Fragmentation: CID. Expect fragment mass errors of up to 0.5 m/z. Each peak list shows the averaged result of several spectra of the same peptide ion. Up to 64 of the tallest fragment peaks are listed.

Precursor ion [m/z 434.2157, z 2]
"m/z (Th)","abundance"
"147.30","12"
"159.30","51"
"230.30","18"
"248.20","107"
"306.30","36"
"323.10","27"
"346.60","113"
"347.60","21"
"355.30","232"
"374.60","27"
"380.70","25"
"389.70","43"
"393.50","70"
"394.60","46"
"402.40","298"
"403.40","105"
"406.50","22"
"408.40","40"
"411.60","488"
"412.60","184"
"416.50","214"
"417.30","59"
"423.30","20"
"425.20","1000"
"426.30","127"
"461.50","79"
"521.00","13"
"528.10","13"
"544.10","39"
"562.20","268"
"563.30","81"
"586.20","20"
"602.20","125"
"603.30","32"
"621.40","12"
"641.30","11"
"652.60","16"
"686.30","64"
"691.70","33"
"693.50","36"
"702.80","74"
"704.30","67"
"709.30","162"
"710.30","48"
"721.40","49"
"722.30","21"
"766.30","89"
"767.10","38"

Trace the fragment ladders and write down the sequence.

Neutral mass 866.417 Da (precursor m/z 434.2157, 2+).

y series, read from the C-terminus, starting from water plus a proton (19.018):
y2 248.20: +229.18 = possibly D + N, or K/Q + T
y4 461.50: +213.30 = possibly G + R, or N + V
y5 562.20: +100.70 = T
y6 709.30: +147.10 = possibly F, or M(+15.99)
y7 766.30: +57.00 = G
Remaining mass between the last y ion and MH+: 101.12 = T

The b ladder begins at 1.007 (a proton) and is read from the N-terminus:
b2 159.30: +158.29 = possibly A + S, or G + T
b3 306.30: +147.00 = possibly F, or M(+15.99)
b? 721.40: +415.10 = a gap that this step does not resolve
MH+ - H2O - last b ion: 128.01 = K/Q

Across the two ladders, b 721.40 to the complement of y 248.20: 101.17 = T

These steps get as far as TG[147.00]T[213.30]T(K/Q), leaving the gaps open.

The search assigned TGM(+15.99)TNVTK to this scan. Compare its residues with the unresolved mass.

147.00 = M(+15.99) (calculated 147.035)
213.30 = NV (calculated 213.111)
Total: 866.417 Da calculated, 866.417 Da from the precursor.

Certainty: 99%
Ion assignments:
m/z 159.30: b2+
m/z 248.20: y2+
m/z 306.30: b3+
m/z 355.30: y6++
m/z 425.20: parent-H2O++
m/z 461.50: y4+
m/z 562.20: y5+
m/z 563.30: y5+ M+1
m/z 602.20: b6-H2O+
m/z 704.30: b7-NH3+
m/z 709.30: y6+
m/z 710.30: y6+ M+1
m/z 721.40: b7+
m/z 722.30: b7+ M+1
m/z 766.30: y7+